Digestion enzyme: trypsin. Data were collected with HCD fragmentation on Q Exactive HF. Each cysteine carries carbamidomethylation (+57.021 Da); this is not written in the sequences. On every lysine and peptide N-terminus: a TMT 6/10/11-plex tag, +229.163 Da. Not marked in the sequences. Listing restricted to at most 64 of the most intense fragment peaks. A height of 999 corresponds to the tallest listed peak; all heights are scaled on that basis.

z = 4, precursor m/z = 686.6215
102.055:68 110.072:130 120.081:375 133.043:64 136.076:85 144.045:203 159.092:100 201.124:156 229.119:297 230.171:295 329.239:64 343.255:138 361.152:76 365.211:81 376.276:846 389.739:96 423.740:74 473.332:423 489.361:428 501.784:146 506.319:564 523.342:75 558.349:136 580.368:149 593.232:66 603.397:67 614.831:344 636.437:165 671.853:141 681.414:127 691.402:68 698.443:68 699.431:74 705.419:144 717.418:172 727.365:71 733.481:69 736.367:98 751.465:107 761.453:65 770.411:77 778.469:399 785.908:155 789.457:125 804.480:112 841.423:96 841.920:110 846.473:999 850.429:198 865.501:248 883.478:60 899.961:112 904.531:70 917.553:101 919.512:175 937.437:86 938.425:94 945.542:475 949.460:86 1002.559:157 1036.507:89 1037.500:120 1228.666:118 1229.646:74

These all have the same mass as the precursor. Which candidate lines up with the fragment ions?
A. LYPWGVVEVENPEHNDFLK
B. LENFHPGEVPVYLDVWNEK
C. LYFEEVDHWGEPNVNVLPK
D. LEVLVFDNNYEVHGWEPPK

The answer is A, LYPWGVVEVENPEHNDFLK. Ion matches (b and y): 16 for A, 2 for B, 4 for C and 4 for D.

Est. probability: 0.99
Fragment ions: [(376.276, "y1"), (489.361, "y2"), (865.501, "y5"), (1002.559, "y6"), (501.784, "y6^2"), (1228.666, "y8"), (614.831, "y8^2"), (671.853, "y9^2"), (785.908, "y11^2"), (850.429, "y12^2"), (899.961, "y13^2"), (343.255, "b1"), (506.319, "b2"), (789.457, "b4"), (846.473, "b5"), (945.542, "b6"), (727.365, "y10-H2O^2"), (841.423, "y12-H2O^2"), (841.920, "y12-NH3^2"), (761.453, "a4"), (917.553, "a6"), (201.124, "int(VE-CO)"), (229.119, "int(VE)"), (593.232, "int(PEHND)"), (102.055, "imm E"), (110.072, "imm H"), (120.081, "imm F"), (136.076, "imm Y"), (159.092, "imm W"), (230.171, "whole tag")]